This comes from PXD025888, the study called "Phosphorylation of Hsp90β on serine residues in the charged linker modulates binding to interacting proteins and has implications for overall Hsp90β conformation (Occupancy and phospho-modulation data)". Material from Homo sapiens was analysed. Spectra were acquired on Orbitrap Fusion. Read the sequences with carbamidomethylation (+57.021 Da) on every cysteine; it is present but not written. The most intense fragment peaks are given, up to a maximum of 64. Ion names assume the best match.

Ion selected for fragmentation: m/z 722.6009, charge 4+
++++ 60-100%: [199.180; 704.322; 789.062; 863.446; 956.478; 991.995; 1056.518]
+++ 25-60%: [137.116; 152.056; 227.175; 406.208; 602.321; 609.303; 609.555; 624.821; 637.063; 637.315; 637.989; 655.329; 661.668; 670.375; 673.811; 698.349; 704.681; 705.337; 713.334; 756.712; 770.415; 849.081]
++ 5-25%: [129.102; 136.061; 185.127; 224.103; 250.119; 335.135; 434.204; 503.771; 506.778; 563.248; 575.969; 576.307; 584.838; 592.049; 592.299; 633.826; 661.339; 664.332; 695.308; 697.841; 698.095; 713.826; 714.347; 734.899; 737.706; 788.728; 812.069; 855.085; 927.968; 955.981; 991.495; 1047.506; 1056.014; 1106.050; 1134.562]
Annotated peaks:
185.127,y(1)+
199.180,a(2)+
227.175,b(2)+
575.969,y(16)+++
576.307,y(16)+++ M+1
602.321,y(11)++
637.989,y(18)+++
661.668,y(19)+++
670.375,y(12)++
704.681,y(20)+++
734.899,y(13)++
737.706,y(21)+++
756.712,y(22)+++
770.415,y(14)++
789.062,y(23)+++
863.446,y(16)++
927.968,y(17)++
956.478,y(18)++
991.995,y(19)++
1047.506,y(20)-H2O++
1056.518,y(20)++
1106.050,y(21)++
1134.562,y(22)++
Plausible peptides:
1. LLES(ph)PGVEAGEGEAEK(+8)EEAGAQGR(+10)PLR(+10) (confidence 0.99)
Monoisotopic mass: 2886.3755 Da
Error: -0.3 ppm
Matched intensity: 47%
Organism: Homo sapiens
Order not shown by the fragments: E3-S4, G12-E13, E17-L26